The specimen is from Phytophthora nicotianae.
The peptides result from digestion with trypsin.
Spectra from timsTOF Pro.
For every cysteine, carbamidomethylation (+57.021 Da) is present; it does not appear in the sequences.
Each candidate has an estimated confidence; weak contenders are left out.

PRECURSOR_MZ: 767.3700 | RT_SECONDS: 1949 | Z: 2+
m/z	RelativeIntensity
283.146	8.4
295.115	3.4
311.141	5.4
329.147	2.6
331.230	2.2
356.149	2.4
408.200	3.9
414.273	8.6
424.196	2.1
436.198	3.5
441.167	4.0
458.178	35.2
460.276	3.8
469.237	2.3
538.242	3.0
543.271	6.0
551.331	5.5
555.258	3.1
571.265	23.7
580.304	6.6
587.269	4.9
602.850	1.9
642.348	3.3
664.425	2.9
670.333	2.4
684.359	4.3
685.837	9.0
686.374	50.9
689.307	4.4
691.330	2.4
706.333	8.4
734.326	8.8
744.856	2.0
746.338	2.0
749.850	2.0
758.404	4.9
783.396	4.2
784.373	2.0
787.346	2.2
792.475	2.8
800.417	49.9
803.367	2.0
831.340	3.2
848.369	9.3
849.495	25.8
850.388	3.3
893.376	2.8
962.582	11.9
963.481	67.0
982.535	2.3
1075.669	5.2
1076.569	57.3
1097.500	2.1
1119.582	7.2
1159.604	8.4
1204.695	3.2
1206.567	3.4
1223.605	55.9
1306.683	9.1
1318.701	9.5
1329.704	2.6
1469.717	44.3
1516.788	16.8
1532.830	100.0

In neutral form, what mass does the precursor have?
1532.725 Da [(m/z − 1.00728) × 2].

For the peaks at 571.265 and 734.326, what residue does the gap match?
Observed difference: 163.061. Matching residue: tyrosine (Y). Residue mass: 163.063.

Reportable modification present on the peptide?
Yes, list oxidation on M3.

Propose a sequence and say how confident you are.
YFM[Oxidation]LYNPEELAK
P(correct): 99%
Alternatives: none in contention

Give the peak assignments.
283.146 = a2, 295.115 = int. FM[Oxidation], 311.141 = b2, 331.230 = y3, 356.149 = int. PEE, 408.200 = int. FM[Oxidation]L, 458.178 = b3, 460.276 = y4, 571.265 = b4, 685.837 = y11++, 686.374 = y6, 706.333 = a5, 734.326 = b5, 783.396 = y7-NH3, 784.373 = b6-CH4SO, 800.417 = y7, 831.340 = b6-NH3, 848.369 = b6, 963.481 = y8, 1076.569 = y9, 1159.604 = y10-CH4SO, 1206.567 = y10-NH3, 1223.605 = y10, 1306.683 = y11-CH4SO
Likely also present: DVNELIGQLHPLGK [z=2] - 329.147 = b3, 414.273 = y4, 551.331 = y5, 684.359 = b6, 792.475 = y7, 849.495 = y8, 962.582 = y9, 1075.669 = y10, 1119.582 = b10